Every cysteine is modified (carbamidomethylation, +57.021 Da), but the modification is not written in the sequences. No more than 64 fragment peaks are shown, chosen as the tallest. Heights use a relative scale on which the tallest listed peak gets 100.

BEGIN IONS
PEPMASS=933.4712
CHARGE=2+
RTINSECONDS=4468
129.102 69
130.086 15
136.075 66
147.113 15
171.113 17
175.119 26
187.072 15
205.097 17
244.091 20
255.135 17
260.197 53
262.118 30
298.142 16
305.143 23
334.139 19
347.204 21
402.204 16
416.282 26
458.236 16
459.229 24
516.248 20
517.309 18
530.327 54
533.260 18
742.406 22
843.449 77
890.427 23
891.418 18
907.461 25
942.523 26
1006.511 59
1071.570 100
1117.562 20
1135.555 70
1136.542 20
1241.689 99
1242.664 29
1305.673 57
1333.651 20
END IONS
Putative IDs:
* GEFGGLGIEVTM(+15.99)ENGVIK: 99%
Modifications: oxidation on M12 | Formula: C81H132N20O28S | Theoretical neutral mass: 1864.9241 Da | Share of listed intensity explained: 54% | Bonds covered: 10 of 17
Annotation:
129.102  y1-H2O
130.086  y1-NH3
147.113  y1
187.072  b2
260.197  y2
262.118  int. FGG
334.139  b3
416.282  y4
530.327  y5
742.406  y7-CH4SO
890.427  y8-NH3
907.461  y8
942.523  y9-CH4SO
1006.511  y9
1071.570  y10-CH4SO
1117.562  y10-H2O
1135.555  y10
1305.673  y12

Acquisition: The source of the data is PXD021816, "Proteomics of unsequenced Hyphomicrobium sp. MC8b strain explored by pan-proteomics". Species of origin: Hyphomicrobium sp. MC8b. Proteolysis: trypsin. The mass spectrometer used for acquisition was Q Exactive HF.